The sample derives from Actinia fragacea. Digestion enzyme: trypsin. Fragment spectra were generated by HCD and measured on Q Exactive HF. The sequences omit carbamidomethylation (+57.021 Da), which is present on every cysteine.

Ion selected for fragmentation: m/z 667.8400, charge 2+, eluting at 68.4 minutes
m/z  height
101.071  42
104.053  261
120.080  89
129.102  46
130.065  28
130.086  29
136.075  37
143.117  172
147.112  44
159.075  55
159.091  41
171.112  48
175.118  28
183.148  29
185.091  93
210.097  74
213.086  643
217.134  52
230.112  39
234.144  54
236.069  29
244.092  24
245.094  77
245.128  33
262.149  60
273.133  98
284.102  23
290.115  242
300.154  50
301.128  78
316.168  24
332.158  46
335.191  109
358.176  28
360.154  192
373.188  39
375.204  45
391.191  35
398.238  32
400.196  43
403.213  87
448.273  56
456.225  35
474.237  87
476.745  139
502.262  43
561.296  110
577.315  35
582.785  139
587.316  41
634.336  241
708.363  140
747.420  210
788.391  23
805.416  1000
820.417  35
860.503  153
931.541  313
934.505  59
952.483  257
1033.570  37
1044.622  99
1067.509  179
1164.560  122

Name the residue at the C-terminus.
R, that is, arginine.

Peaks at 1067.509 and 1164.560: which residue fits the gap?
The match is proline (P): gap 97.051, residue mass 97.053.

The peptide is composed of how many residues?
The peptide has 12 residues.

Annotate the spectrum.
  175.118 y1 +R
  262.149 y2 +S
  391.191 y3 +E
  561.296 y5 +GL
  708.363 y6 +F
  805.416 y7 +P
  403.213 y7(2+)
  952.483 y8 +F
  476.745 y8(2+)
  1067.509 y9 +D
  1164.560 y10 +P
  582.785 y10(2+)
  171.112 b2 +GL
  788.391 y7-NH3
  143.117 a2
  300.154 int(GLE)
  360.154 int(PDF)
  120.080 imm(F)

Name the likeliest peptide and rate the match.
GLPDFPFGLESR, probability 99%

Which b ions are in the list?
b2.

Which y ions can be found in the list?
y1, y2, y3, y5, y6, y7, y8, y9 and y10.